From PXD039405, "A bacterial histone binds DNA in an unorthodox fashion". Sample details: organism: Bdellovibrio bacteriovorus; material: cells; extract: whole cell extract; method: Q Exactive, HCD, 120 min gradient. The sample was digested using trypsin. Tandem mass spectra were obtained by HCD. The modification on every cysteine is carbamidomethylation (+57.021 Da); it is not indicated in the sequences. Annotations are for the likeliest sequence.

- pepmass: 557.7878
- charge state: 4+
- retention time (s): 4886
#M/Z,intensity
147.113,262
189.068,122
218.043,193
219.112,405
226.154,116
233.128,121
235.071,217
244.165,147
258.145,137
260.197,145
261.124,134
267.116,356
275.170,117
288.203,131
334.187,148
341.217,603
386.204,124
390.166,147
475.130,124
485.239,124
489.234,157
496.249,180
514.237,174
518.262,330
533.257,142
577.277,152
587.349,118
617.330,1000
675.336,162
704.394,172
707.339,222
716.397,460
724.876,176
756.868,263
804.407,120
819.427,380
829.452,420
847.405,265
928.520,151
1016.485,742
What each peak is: 147.113: y1, 226.154: b2, 233.128: internal-PY-CO, 258.145: y2-NH3, 261.124: internal-PY, 275.170: y2, 386.204: y3-H2O, 390.166: internal-PYE, 489.234: internal-PYEV, 518.262: b4, 533.257: y4, 577.277: y10²⁺, 617.330: b5, 675.336: y12-CH4SO²⁺, 707.339: y12²⁺, 716.397: b6, 724.876: y13-CH4SO²⁺, 756.868: y13²⁺, 804.407: y7, 1016.485: y9
Suggested sequence: KPYEVVVLM[Oxidation]HPDASLEEQK (99%)
Mods: oxidation on M9; Theoretical neutral mass: 2227.1195 Da; Intensity explained: 53%; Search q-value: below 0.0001; Source protein: Small ribosomal subunit protein bS6 (rpsF, Q6MRP3); Residues: 8-26; Taxon: Bdellovibrio bacteriovorus; Precursor neutral mass: 2227.122 Da; Stretches of unproven order: K1-P2, Y3-E4, L8-M9, P11-D12, A13-L15